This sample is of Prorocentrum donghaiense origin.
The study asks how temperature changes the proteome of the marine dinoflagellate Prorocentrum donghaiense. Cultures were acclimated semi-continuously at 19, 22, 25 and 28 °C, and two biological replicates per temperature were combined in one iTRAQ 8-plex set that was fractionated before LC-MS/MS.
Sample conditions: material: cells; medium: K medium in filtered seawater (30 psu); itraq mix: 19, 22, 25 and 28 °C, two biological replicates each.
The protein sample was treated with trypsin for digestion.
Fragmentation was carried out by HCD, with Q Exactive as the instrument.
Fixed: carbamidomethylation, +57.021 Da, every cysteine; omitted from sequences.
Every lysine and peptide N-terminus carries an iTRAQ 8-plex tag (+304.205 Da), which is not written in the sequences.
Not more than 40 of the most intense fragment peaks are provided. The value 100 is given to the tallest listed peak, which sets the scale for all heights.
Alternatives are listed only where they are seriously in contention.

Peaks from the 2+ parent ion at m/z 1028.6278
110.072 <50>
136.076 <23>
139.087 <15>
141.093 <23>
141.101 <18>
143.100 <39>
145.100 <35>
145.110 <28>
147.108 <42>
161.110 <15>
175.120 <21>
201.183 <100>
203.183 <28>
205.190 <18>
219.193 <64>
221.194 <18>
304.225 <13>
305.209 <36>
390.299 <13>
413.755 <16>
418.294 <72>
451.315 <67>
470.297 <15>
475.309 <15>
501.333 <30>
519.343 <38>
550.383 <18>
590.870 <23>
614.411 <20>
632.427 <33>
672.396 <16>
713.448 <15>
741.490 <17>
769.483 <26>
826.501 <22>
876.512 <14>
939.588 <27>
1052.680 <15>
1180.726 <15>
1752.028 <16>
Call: LTLHGLLQYYVK
Conf.: 90%
Not ruled out: nothing close
Elemental formula: C84[13C]14H158N22[15N]2O23
Calculated monoisotopic mass: 2055.2342 Da
Precursor mass error: +3.3 ppm
Matched intensity: 54%
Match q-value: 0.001
Neutral mass: 2055.241 Da
Residues whose order the peaks leave open: none
Explained peaks: 110.07 imm(H) | 136.08 imm(Y) | 305.21 cleaved tag | 390.30 a1 | 418.29 b1 | 451.32 y1 | 470.30 b6^2 | 501.33 b2-H2O | 519.34 b2 | 550.38 y2 | 590.87 b8^2 | 614.41 b3-H2O | 632.43 b3 | 672.40 b9^2 | 713.45 y3 | 741.49 a4 | 769.48 b4 | 826.50 b5 | 876.51 y4 | 939.59 b6 | 1052.68 b7 | 1180.73 b8